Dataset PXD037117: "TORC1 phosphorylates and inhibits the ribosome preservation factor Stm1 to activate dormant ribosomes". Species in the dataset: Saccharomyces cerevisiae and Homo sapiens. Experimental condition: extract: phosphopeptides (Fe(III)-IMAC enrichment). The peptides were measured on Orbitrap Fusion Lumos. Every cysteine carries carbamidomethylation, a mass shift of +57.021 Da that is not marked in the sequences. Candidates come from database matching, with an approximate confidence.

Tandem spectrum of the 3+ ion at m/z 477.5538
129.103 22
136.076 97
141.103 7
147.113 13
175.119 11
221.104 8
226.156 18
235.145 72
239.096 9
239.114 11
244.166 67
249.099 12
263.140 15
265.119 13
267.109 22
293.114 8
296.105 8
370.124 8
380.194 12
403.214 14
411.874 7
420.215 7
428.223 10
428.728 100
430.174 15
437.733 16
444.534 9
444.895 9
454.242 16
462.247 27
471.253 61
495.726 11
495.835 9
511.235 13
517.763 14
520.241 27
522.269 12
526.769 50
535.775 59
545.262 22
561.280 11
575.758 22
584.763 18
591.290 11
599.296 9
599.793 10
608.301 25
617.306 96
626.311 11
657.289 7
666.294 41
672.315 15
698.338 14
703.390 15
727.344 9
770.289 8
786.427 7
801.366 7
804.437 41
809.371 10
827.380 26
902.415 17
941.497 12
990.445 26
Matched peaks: 129.10 -> y(1)-H2O+ | 136.08 -> Y immonium | 147.11 -> y(1)+ | 221.10 -> internal HT-H2O | 226.16 -> y(2)-H2O+ | 235.15 -> a(2)+ | 239.11 -> internal HT | 244.17 -> y(2)+ | 249.10 -> internal EH-H2O | 263.14 -> b(2)+ | 265.12 -> internal YE-CO | 267.11 -> internal EH | 293.11 -> internal YE | 430.17 -> internal YEH | 444.53 -> y(10)+++ | 444.90 -> p-H3PO4+++ | 471.25 -> y(8)-H3PO4++ | 511.24 -> b(4)-H2O+ | 520.24 -> y(8)++ | 535.78 -> y(9)-H3PO4++ | 545.26 -> b(9)-H3PO4++ | 575.76 -> y(9)-H2O++ | 584.76 -> y(9)++ | 617.31 -> y(10)-H3PO4++ | 657.29 -> y(10)-H2O++ | 666.29 -> y(10)++ | 703.39 -> y(6)-H3PO4+ | 801.37 -> y(6)+ | 804.44 -> y(7)-H3PO4+ | 902.42 -> y(7)+ | 941.50 -> y(8)-H3PO4+
ID: VYEHTSRFS[Phospho]PK
Confidence: good
Runners-up: -
Modified residues: phosphorylation on S9
Elemental formula: C61H92N17O21P
Calculated monoisotopic mass: 1429.6391 Da
Backbone bonds with an ion: 7 of 10
Neutral mass: 1429.640 Da
Order taken from the database: S6-S9